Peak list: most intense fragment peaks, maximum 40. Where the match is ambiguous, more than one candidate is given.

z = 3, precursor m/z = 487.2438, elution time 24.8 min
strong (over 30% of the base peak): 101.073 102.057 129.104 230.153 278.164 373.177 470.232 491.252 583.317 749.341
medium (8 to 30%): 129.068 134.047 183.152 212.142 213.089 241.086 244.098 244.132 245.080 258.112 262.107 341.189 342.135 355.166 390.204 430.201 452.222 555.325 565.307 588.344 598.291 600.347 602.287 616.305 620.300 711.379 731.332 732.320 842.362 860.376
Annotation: 134.047 y1; 262.107 y2; 390.204 y3; 491.252 y4; 620.300 y5; 749.341 y6; 244.132 b2; 373.177 b3; 470.232 b4; 583.317 b5; 711.379 b6; 244.098 y2-H2O; 245.080 y2-NH3; 602.287 y5-H2O; 731.332 y6-H2O; 732.320 y6-NH3; 860.376 y7-NH3; 430.201 y7-H2O^2; 355.166 b3-H2O; 452.222 b4-H2O; 565.307 b5-H2O; 555.325 a5; 212.142 int(TK-H2O); 230.153 int(TK); 258.112 int(QE); 342.135 int(DEP); 101.073 imm Q; 102.057 imm E
Assignment: KDEPIQEETKQD [0.99]
PTMs: none
Theoretical neutral mass: 1458.6838 Da
Mass error: +17.6 ppm
Matched intensity: 75%
Bonds covered: 10 of 11
Protein: DNA-directed RNA polymerase subunit beta (rpoB, A0A1D2JV75)
Location: 1175-1186

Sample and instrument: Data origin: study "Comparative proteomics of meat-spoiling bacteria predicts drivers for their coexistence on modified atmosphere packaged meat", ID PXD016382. The sample: material: bacterial cells; medium: meat simulation medium; time: exponential growth phase. The proteins had been digested by trypsin. Spectra were acquired by HCD fragmentation; the instrument was Q Exactive HF-X.